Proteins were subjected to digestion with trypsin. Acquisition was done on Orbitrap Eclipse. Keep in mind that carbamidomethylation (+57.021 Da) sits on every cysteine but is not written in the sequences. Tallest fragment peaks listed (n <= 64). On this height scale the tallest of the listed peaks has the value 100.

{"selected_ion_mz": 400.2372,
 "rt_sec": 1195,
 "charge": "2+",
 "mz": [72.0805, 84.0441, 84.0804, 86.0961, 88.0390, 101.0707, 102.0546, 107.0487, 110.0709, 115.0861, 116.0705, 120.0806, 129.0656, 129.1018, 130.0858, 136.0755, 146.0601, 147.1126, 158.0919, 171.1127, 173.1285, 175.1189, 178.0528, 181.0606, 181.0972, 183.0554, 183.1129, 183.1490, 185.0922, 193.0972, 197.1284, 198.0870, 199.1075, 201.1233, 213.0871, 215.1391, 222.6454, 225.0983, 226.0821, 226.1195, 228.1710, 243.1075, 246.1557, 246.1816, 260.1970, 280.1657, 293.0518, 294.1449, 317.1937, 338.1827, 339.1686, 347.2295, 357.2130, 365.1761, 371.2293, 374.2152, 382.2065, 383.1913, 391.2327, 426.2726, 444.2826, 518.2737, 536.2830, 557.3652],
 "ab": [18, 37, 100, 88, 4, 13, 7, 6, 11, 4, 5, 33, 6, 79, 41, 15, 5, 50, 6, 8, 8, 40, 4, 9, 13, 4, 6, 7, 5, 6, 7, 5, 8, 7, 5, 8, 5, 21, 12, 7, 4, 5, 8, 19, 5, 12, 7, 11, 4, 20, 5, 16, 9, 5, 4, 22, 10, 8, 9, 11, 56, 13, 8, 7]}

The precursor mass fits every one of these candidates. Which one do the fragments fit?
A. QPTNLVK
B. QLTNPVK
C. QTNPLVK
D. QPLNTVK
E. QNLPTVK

E.

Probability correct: 99%
Fragment matches:
  72.08 V immonium
  84.04 Q-NH3 immonium
  84.08 K-NH3 immonium
  86.10 L/I immonium
  101.07 a1
  129.10 y1-H2O
  130.09 y1-NH3
  147.11 y1
  171.11 int. PT-CO
  173.13 int. TV-CO
  181.10 int. PT-H2O
  183.11 int. TV-H2O
  199.11 int. PT
  201.12 int. TV
  222.65 y4++
  225.10 b2-H2O
  226.08 b2-NH3
  228.17 y2-H2O
  243.11 b2
  246.18 y2
  338.18 b3-H2O
  339.17 b3-NH3
  347.23 y3
  391.23 precursor-H2O++
  426.27 y4-H2O
  444.28 y4
  536.28 b5-H2O
  557.37 y5